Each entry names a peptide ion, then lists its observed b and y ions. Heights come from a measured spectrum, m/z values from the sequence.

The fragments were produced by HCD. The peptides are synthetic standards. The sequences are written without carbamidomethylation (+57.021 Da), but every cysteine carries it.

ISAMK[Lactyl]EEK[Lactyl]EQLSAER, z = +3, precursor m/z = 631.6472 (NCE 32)
175.119|1.000 [y1]
201.123|0.482 [b2]
231.619|0.010 [y4^2]
272.160|0.126 [b3]
288.161|0.022 [y5^2]
304.162|0.104 [y2]
375.199|0.636 [y3]
403.201|0.175 [b4]
462.231|0.928 [y4]
575.315|0.627 [y5]
595.784|0.009 [b9^2]
603.317|0.182 [b5]
659.813|0.020 [b10^2]
703.373|0.778 [y6]
732.360|0.022 [b6]
745.870|0.083 [y11^2]
795.390|0.025 [b13^2]
832.416|0.453 [y7]
859.911|0.037 [b14^2]
861.402|0.179 [b7]
1032.532|0.197 [y8]
1061.518|0.009 [b8]
1290.617|0.018 [y10]

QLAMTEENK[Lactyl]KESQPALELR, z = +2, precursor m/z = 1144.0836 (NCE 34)
175.119|0.474 [y1]
242.150|0.069 [b2]
288.203|0.044 [y2]
313.187|1.000 [b3]
417.246|0.342 [y3]
530.330|0.155 [y4]
601.367|0.433 [y5]

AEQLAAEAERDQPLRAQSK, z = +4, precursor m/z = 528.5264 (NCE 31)
147.113|1.000 [y1]
201.087|0.323 [b2]
234.145|0.152 [y2]
329.146|0.129 [b3]
348.193|0.058 [y9^3]
362.203|0.149 [y3]
400.243|0.059 [y7^2]
433.241|0.036 [y4]
464.272|0.046 [y8^2]
509.934|0.047 [y13^3]
513.267|0.254 [b5]
533.613|0.347 [y14^3]
557.292|0.457 [y15^3]
560.288|0.019 [b15^3]
594.987|0.290 [y16^3]
599.836|0.012 [y10^2]
699.876|0.245 [y12^2]
702.426|0.059 [y6]
764.397|0.115 [y13^2]
799.478|0.011 [y7]
799.916|0.152 [y14^2]
835.434|0.313 [y15^2]
891.977|0.020 [y16^2]
939.477|0.036 [b17^2]

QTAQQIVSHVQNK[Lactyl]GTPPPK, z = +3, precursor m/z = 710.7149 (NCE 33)
147.113|0.066 [y1]
171.113|0.147 [y3^2]
230.114|0.090 [b2]
244.166|0.205 [y2]
301.151|0.168 [b3]
341.218|0.410 [y3]
429.209|0.096 [b4]
438.271|1.000 [y4]
596.340|0.087 [y6]
610.823|0.134 [b11^2]
637.846|0.106 [y11^2]
667.844|0.040 [b12^2]
681.362|0.167 [y12^2]
730.896|0.250 [y13^2]
787.438|0.169 [y14^2]
796.456|0.052 [y7]
851.468|0.143 [y15^2]
910.499|0.124 [y8]
915.497|0.031 [y16^2]
951.016|0.084 [y17^2]
1038.558|0.161 [y9]
1137.626|0.153 [y10]
1220.638|0.084 [b11]
1274.685|0.049 [y11]
1361.717|0.103 [y12]
1460.786|0.037 [y13]

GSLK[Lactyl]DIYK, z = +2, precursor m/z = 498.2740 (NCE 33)
145.061|0.144 [b2]
147.113|0.372 [y1]
258.145|0.045 [b3]
310.176|0.446 [y2]
369.705|0.034 [y5^2]
423.260|0.179 [y3]
426.247|0.159 [y6^2]
469.763|0.018 [y7^2]
538.287|0.429 [y4]
573.288|0.025 [b5]
738.403|1.000 [y5]
851.487|0.306 [y6]

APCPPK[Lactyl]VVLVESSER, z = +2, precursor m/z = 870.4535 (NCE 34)
169.097|0.169 [b2]
175.119|0.429 [y1]
304.162|0.043 [y2]
478.226|0.127 [y4]
607.268|0.066 [y5]
657.867|0.191 [y11^2]
706.337|0.117 [y6]
706.393|1.000 [y12^2]
819.421|0.167 [y7]
918.489|0.318 [y8]
1017.557|0.352 [y9]
1217.674|0.143 [y10]
1314.726|0.541 [y11]
1411.779|0.745 [y12]

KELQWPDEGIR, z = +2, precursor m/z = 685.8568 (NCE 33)
175.119|0.096 [y1]
258.145|0.005 [b2]
288.203|0.009 [y2]
345.224|0.124 [y3]
474.267|0.436 [y4]
589.294|0.013 [y5]
686.347|1.000 [y6]

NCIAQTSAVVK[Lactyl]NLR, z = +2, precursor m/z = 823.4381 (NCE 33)
175.119|0.309 [y1]
288.203|0.158 [y2]
402.246|0.093 [y3]
602.362|0.195 [y4]
701.430|0.224 [y5]
800.499|0.172 [y6]
871.536|0.235 [y7]
958.568|0.521 [y8]
1059.616|0.669 [y9]
1187.674|0.510 [y10]
1258.711|1.000 [y11]
1371.795|0.249 [y12]

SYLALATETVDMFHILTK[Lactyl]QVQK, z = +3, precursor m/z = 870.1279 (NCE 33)
147.113|0.357 [y1]
251.103|0.936 [b2]
275.171|0.171 [y2]
364.187|1.000 [b3]
374.240|0.168 [y3]
435.224|0.288 [b4]
502.298|0.123 [y4]
803.462|0.230 [y6]
829.950|0.660 [y13^2]
916.546|0.497 [y7]
1166.689|0.454 [y9]

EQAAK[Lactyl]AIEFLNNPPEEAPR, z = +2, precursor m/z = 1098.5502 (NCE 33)
175.119|0.090 [y1]
258.108|0.103 [b2]
272.172|0.164 [y2]
329.146|0.122 [b3]
343.209|0.126 [y3]
400.183|0.072 [b4]
472.251|0.137 [y4]
600.299|0.079 [b5]
601.294|0.036 [y5]
671.336|0.127 [b6]
698.347|0.147 [y6]
784.420|0.055 [b7]
795.400|1.000 [y7]
909.442|0.234 [y8]
913.463|0.033 [b8]
1023.485|0.321 [y9]
1060.531|0.024 [b9]
1136.569|0.256 [y10]
1283.638|0.338 [y11]
1412.680|0.388 [y12]
1525.765|0.340 [y13]
1596.802|0.310 [y14]
1796.918|0.065 [y15]
1867.955|0.045 [y16]

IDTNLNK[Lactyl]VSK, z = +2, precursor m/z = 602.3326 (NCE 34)
147.113|0.225 [y1]
229.118|0.851 [b2]
234.145|0.590 [y2]
324.190|0.021 [y5^2]
330.166|0.132 [b3]
333.213|0.303 [y3]
380.732|0.014 [y6^2]
437.753|0.028 [y7^2]
444.209|0.110 [b4]
488.277|0.029 [y8^2]
533.329|0.388 [y4]
557.293|0.046 [b5]
647.372|0.948 [y5]
760.456|0.812 [y6]
871.452|0.021 [b7]
874.499|0.609 [y7]
975.547|0.879 [y8]
1090.574|1.000 [y9]